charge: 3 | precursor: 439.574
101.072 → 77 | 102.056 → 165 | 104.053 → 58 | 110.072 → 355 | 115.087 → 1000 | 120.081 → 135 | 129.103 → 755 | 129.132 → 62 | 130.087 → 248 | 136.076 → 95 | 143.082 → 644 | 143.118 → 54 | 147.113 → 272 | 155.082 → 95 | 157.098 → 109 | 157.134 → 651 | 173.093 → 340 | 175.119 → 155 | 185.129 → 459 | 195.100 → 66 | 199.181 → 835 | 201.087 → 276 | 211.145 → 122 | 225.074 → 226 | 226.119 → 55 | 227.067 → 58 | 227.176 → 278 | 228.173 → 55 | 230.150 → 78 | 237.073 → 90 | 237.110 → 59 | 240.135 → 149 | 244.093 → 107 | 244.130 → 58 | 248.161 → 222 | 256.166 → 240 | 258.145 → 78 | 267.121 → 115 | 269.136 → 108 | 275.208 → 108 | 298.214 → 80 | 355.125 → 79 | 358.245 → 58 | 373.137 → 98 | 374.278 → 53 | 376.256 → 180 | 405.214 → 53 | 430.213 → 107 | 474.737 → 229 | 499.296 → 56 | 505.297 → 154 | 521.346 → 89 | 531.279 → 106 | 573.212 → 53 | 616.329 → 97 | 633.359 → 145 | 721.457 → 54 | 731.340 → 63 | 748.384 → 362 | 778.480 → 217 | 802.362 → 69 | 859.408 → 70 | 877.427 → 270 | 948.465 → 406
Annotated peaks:
101.072: Q immonium
102.056: E immonium
115.087: a2+
129.103: y1-H2O+
130.087: y1-NH3+
143.082: b2+
147.113: y1+
157.134: AL-CO internal
173.093: AE-CO internal
185.129: AL internal
199.181: LL-CO internal
201.087: AE internal
227.176: LL internal
228.173: a3+
230.150: y2-H2O+
240.135: EK-H2O internal
244.093: DQ internal
248.161: y2+
256.166: b3+
258.145: EK internal
298.214: ALL internal
355.125: EDQ-H2O internal
358.245: y3-H2O+
373.137: EDQ internal
376.256: y3+
430.213: y7-H2O++
474.737: y8++
505.297: y4+
531.279: y9++
616.329: y5-NH3+
633.359: y5+
748.384: y6+
877.427: y7+
948.465: y8+
Peptide call: AALLAEDQEKTK (high)
Modified residues: none
Calculated mass: 1315.6983 Da
Matched intensity: 76%
Observed mass: 1315.700 Da

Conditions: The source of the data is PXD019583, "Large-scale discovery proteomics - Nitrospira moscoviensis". Derived from Nitrospira moscoviensis. Conditions of this sample: strain: M-1; genome: NZ_CP011801.1; material: cells; medium: NOB mineral salts medium with nitrite; setting: membrane bioreactor, steady state; extract: membrane protein fraction (DDM solubilised). The proteins had been digested by trypsin. Acquired on Q Exactive.